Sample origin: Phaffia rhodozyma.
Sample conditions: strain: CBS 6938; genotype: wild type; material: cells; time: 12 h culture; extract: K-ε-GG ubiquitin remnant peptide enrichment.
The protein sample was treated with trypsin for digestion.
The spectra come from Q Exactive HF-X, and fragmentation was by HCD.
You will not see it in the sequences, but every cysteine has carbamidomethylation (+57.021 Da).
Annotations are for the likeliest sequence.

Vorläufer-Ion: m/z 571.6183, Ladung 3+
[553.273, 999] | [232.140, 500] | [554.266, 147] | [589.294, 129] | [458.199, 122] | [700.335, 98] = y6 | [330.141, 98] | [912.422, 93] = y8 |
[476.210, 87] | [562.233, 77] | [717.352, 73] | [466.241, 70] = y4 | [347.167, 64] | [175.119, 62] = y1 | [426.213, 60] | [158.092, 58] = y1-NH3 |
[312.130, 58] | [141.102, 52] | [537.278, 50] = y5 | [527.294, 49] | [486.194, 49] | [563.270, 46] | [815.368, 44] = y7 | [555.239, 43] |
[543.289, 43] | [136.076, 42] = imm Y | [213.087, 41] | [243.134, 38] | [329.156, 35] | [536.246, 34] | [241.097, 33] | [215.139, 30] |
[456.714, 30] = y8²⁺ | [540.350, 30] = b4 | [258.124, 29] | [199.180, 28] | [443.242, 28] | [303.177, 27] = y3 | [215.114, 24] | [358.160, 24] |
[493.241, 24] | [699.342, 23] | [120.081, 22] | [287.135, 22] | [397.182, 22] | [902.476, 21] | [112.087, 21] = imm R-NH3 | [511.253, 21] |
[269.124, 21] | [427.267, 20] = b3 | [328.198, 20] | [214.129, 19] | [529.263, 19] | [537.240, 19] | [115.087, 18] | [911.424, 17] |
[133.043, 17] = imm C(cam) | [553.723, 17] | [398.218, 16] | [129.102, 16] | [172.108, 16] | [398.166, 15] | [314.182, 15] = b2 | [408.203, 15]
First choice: AK(+114.04)LICTPDYAYGAR (0.95)
Modified residues: a diglycine remnant of ubiquitin on K2
Elemental formula: C75H117N21O23S
Share of listed intensity explained: 17%
Backbone bonds with an ion: 10 of 13
Source protein: peptidylprolyl isomerase (A0A0F7SY40)
Position in protein: 100-113
Protein's organism: Phaffia rhodozyma
Measured neutral mass: 1711.833 Da
Order not shown by the fragments: A1-K2, C5-T6, G12-A13